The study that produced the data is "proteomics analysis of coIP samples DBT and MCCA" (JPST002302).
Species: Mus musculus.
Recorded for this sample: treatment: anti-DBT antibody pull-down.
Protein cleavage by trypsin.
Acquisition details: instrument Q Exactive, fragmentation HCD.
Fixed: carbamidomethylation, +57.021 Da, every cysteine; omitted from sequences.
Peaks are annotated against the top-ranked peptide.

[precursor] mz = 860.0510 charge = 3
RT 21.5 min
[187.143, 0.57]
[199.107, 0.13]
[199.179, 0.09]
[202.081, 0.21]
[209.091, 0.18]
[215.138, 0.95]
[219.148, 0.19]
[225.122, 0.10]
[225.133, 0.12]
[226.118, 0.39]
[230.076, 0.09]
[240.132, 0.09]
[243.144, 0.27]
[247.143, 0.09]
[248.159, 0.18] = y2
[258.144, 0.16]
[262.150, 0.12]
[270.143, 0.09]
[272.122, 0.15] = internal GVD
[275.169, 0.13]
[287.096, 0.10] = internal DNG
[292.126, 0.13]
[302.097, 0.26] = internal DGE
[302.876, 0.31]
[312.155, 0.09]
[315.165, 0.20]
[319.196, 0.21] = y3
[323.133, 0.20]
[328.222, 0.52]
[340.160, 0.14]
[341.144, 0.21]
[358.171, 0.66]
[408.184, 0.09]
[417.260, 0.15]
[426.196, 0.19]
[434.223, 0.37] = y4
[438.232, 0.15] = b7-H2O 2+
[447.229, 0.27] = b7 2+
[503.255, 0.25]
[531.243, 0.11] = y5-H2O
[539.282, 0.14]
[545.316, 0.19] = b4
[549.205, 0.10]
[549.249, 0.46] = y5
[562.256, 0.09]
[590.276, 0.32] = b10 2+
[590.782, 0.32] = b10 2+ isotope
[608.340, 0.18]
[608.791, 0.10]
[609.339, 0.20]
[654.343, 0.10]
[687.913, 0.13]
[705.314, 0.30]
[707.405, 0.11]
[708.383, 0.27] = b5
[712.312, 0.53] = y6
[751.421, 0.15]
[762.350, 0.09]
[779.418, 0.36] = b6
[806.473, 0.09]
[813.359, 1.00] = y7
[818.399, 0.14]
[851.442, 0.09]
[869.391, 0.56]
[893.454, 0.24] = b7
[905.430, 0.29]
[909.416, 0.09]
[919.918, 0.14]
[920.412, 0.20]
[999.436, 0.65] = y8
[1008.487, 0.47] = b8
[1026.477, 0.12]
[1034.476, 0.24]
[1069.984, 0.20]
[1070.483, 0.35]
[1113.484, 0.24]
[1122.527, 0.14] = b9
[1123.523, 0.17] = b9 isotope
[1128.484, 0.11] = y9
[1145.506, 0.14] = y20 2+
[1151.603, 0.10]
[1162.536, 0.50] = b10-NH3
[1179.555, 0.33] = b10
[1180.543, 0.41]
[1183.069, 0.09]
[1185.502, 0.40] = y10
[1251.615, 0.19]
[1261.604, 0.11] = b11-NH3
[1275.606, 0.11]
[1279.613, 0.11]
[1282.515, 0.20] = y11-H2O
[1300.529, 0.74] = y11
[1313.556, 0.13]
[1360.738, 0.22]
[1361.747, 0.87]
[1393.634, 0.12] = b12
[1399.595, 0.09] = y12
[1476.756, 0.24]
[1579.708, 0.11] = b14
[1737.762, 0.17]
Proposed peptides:
#1 (ac)-VFKQYANDNGVDGEWTYDDATK [0.55]
#2 VFK(ac)QYANDNGVDGEWTYDDATK [0.40]
Localization is not certain.
Protein match: Immunoglobulin G-binding protein G (spg, P06654); Protein positions: 255-276; Measured neutral mass: 2577.131 Da